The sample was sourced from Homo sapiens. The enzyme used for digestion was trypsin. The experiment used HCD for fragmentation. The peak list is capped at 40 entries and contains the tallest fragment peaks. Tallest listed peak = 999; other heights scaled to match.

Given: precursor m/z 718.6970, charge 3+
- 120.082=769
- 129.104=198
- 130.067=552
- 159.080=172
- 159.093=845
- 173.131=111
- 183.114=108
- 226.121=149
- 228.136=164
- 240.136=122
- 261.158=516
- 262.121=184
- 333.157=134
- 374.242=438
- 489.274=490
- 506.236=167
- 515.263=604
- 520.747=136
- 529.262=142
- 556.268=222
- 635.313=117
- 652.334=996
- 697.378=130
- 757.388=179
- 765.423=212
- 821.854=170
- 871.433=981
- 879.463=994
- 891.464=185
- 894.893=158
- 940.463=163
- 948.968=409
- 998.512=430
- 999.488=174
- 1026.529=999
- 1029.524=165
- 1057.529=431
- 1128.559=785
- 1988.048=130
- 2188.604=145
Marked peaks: 261.16 (y2), 374.24 (y3), 489.27 (y4), 652.33 (y5), 765.42 (y6), 879.46 (y7), 1026.53 (y8), 891.46 (y14^2), 948.97 (y15^2), 998.51 (y16^2), 159.08 (b2), 757.39 (b7), 871.43 (b8), 1057.53 (b9), 529.26 (b9^2), 1128.56 (b10), 129.10 (y1-H2O), 635.31 (y5-NH3), 940.46 (y15-NH3^2), 240.14 (b3-H2O), 520.75 (b9-NH3^2), 556.27 (b10-NH3^2), 1029.52 (a9), 228.14 (internal LN), 262.12 (internal FN), 333.16 (internal AFN), 120.08 (imm. F), 159.09 (imm. W)
Possible peptides:
#1 GTVDDRLNWAFNLYDLNK - high
Modified residues: none
Calculated mass: 2153.0542 Da
Intensity explained: 82%
Bond coverage: 13 of 17
From protein: A-type potassium channel modulatory protein KCNIP2 (KCNIP2, Q9NS61)
Protein's organism: Homo sapiens
Order not fixed by the main ion series: G1-T2, D5-L7, N17-K18